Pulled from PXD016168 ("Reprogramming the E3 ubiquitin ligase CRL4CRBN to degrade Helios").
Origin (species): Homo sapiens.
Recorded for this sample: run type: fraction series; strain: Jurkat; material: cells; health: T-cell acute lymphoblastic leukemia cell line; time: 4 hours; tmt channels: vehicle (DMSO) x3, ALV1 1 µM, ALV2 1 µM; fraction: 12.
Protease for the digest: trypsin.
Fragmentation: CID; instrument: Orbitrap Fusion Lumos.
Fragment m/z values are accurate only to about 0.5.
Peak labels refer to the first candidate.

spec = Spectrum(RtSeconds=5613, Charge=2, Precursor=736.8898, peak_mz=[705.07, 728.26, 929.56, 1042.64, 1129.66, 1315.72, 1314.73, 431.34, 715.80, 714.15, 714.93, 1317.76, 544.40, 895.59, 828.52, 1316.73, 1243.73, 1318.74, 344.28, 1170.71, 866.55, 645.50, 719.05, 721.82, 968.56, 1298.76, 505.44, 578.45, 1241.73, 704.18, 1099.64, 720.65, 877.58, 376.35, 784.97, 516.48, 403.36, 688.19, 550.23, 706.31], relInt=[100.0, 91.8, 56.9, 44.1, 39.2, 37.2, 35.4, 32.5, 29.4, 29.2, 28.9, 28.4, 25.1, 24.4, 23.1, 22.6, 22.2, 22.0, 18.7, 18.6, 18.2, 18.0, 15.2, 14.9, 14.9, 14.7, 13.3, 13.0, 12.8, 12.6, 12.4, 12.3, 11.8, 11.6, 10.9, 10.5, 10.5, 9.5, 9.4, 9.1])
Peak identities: 578.45 is y6, 828.52 is y8, 929.56 is y9, 1042.64 is y10, 1129.66 is y11, 344.28 is b1, 544.40 is b3, 645.50 is b4, 895.59 is b6, 1099.64 is b8, 1170.71 is b9, 1241.73 is b10, 1298.76 is b11, 877.58 is b6-H2O, 403.36 is a2, 516.48 is a3, 431.34 is y5 or b2, 728.26 is precursor-H2O 2+
Peptide call: [TMT6plex]-NSITSYFGAAGR 99%
Explained intensity: 49%
Cleavages seen: 9 of 11
From protein: Metal-response element-binding transcription factor 2 (MTF2, Q9Y483)
Position in protein: 550-561